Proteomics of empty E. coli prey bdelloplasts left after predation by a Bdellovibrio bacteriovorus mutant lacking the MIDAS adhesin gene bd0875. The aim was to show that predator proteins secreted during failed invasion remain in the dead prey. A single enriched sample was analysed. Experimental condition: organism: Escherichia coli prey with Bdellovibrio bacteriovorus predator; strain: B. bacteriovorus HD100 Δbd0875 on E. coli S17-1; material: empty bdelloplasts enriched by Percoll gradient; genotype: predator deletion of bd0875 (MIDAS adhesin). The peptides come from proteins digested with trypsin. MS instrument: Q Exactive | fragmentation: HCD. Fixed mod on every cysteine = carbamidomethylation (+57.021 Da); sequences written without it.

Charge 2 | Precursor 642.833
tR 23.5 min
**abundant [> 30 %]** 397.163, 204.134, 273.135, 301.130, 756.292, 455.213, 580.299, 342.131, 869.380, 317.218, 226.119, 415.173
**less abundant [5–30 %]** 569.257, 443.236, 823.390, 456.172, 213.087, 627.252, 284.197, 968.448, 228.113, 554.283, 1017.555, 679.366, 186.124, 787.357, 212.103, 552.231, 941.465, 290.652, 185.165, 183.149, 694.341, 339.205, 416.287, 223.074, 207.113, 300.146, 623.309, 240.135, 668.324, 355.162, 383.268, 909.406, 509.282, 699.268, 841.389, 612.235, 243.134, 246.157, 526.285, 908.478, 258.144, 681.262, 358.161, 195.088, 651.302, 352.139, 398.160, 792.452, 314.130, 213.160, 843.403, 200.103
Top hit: HYNPDELVLGK
Probability correct: 0.99
Modifications: none
Matched intensity: 62%
Precursor neutral mass: 1283.651 Da
Order not fixed by the main ion series: H1-Y2, P4-D5, G10-K11
Assigned peaks: LV-28 internal = 185.165, y2-18 = 186.124, y2 = 204.134, NP internal = 212.103, PD internal = 213.087, LV internal = 213.160, EL internal = 243.134, a2 = 273.135, b2 = 301.130, b5^2+ = 314.130, y3 = 317.218, PDE internal = 342.131, DEL internal = 358.161, LVLG internal = 383.268, b3-18 = 397.163, b3 = 415.173, y4 = 416.287, PDEL internal = 455.213, NPDE internal = 456.172, PDELV internal = 554.283, b5 = 627.252, b6 = 756.292, a7 = 841.389, b7 = 869.380, b8 = 968.448